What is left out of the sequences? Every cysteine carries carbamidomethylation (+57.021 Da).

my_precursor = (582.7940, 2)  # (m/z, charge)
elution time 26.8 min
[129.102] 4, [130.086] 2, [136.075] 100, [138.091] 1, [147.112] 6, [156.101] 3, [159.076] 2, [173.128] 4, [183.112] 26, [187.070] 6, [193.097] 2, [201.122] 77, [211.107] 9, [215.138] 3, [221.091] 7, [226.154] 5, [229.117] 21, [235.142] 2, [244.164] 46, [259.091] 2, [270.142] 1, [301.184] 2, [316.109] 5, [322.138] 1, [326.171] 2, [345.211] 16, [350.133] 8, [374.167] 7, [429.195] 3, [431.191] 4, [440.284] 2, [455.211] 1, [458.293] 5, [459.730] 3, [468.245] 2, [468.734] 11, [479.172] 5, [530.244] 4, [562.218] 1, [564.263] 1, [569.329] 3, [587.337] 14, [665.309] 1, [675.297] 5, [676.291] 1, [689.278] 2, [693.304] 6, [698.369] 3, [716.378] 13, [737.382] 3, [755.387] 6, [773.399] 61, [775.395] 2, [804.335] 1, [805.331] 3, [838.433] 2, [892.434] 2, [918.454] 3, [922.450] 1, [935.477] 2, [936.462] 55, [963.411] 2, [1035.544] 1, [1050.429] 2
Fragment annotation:
129.102 → y1-H2O
130.086 → y1-NH3
136.075 → immonium Y
147.112 → y1
159.076 → internal GE-CO
187.070 → internal GE
193.097 → internal YG-CO
201.122 → a2
211.107 → b2-H2O
215.138 → internal LT
221.091 → internal YG
226.154 → y2-H2O
229.117 → b2
244.164 → y2
259.091 → internal EE
316.109 → internal GEE
345.211 → y3
350.133 → internal YGE
374.167 → b3-H2O
429.195 → internal GEEL
431.191 → b4-H2O
440.284 → y4-H2O
458.293 → y4
459.730 → y8-H2O 2+
468.734 → y8 2+
479.172 → internal YGEE
569.329 → y5-H2O
587.337 → y5
689.278 → b6-H2O
698.369 → y6-H2O
716.378 → y6
755.387 → y7-H2O
773.399 → y7
918.454 → y8-H2O
936.462 → y8
Candidates, best first:
1. EVYGEELTPK (confidence 99%)
Modified residues: none
Calculated mass: 1163.5710 Da
Error: +2.1 ppm
Protein match: Ubiquitin carboxyl-terminal hydrolase 47 (CELE_T05H10.1, Q22240)
Species: Caenorhabditis elegans
Neutral mass: 1163.573 Da
Residues whose order the peaks leave open: E1-V2

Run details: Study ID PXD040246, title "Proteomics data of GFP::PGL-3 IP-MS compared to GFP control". The sample was prepared from Caenorhabditis elegans. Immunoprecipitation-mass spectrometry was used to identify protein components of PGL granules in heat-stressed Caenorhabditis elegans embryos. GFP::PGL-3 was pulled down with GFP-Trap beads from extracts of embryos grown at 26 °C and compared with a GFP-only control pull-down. Recorded for this sample: material: embryos; treatment: heat stress (26 °C); extract: GFP-Trap immunoprecipitation. Digest: trypsin. Spectra were acquired by HCD fragmentation; the instrument was Orbitrap Exploris 480.